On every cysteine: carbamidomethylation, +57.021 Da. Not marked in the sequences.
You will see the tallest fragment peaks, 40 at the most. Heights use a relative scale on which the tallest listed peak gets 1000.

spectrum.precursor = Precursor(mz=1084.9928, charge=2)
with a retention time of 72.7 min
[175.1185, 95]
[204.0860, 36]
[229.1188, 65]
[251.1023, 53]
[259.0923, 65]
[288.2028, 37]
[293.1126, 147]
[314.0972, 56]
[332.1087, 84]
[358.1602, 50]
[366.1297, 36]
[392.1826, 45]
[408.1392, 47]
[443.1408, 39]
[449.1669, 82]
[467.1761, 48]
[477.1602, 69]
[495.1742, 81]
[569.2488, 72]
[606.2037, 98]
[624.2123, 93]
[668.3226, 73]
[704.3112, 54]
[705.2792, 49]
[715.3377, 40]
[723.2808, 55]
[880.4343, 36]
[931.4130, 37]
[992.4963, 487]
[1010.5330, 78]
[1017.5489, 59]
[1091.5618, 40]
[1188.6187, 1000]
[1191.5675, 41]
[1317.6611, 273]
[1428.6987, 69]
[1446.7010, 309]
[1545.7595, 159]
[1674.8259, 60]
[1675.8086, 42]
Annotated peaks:
175.1185 → y1+
569.2488 → y4+
668.3226 → y5+
992.4963 → y8+
1091.5618 → y9+
1188.6187 → y10+
1317.6611 → y11+
1446.7010 → y12+
1545.7595 → y13+
1674.8259 → y14+
332.1087 → b3+
495.1742 → b4+
624.2123 → b5+
723.2808 → b6+
1428.6987 → y12-H2O+
715.3377 → y12-NH3++
314.0972 → b3-H2O+
477.1602 → b4-H2O+
606.2037 → b5-H2O+
467.1761 → a4+
229.1188 → EV internal
259.0923 → EE internal
293.1126 → YE internal
358.1602 → EVE internal
366.1297 → SDY internal
392.1826 → YEV internal
408.1392 → DYE internal
Rank 1: ESDYEVEEPVPNIVCYAR
Assignment confidence: 99%
Runners-up: nothing close
Modifications: only the fixed ones
Formula: C94H141N23O34S
Cleavages seen: 11 of 17
Source protein: NTR domain-containing protein (DPMN_172131, A0A9D4E2J1)
Taxon: Dreissena polymorpha
Measured neutral mass: 2167.971 Da
Order taken from the database: E1-D3, P11-I13, C15-A17

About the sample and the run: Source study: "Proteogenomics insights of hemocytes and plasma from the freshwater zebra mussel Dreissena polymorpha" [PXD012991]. Sample organism: Dreissena polymorpha. The enzyme used for digestion was trypsin. The instrument in this experiment was Q Exactive.